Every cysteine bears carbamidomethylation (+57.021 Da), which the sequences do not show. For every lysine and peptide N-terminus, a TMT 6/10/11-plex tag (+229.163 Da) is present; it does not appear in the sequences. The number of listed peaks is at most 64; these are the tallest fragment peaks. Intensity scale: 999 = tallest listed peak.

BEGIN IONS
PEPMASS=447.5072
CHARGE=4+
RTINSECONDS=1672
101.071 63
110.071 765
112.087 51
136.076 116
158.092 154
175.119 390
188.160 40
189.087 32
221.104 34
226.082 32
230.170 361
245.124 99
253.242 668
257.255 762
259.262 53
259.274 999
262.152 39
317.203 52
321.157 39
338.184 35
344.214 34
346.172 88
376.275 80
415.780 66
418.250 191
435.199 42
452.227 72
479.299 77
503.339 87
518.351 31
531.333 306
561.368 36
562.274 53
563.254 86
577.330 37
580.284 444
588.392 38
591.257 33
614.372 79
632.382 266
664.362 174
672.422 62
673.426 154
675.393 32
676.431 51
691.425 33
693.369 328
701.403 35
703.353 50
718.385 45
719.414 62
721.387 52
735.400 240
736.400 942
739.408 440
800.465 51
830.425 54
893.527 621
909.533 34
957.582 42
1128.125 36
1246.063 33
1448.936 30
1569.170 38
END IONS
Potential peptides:
1. KNQQHIQNYR: near certain
PTMs: only the fixed ones
Share of listed intensity explained: 30%
Bond coverage: 6 of 9
Protein: PBZ-type domain-containing protein (MGAL_10B003365, A0A8B6FST6)
Protein positions: 19-28
Organism: Mytilus galloprovincialis
Stretches of unproven order: K1-Q4
Interpreted peaks:
101.071 → immonium Q
110.071 → immonium H
112.087 → immonium R-NH3
136.076 → immonium Y
158.092 → y1-NH3
175.119 → y1
230.170 → cleaved tag
321.157 → y2-NH3
338.184 → y2
435.199 → y3-NH3
452.227 → y3
479.299 → b4(2+)
562.274 → y4-H2O
563.254 → y4-NH3
580.284 → y4
693.369 → y5
830.425 → y6
957.582 → b4

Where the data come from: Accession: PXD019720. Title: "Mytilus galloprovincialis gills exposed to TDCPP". The biological source of the sample is Mytilus galloprovincialis. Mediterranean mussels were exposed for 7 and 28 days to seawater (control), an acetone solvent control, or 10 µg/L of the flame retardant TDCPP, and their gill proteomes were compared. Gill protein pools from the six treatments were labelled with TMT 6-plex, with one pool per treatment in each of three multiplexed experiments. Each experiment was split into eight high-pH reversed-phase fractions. The sample: run type: fraction series; material: gills; mixed conditions: control, solvent control (acetone) and TDCPP 10 µg/L at 7 and 28 days; extract: high pH reversed-phase peptide fraction; fraction: fraction 6. Digestion enzyme: trypsin. The instrument used was LTQ Orbitrap Elite.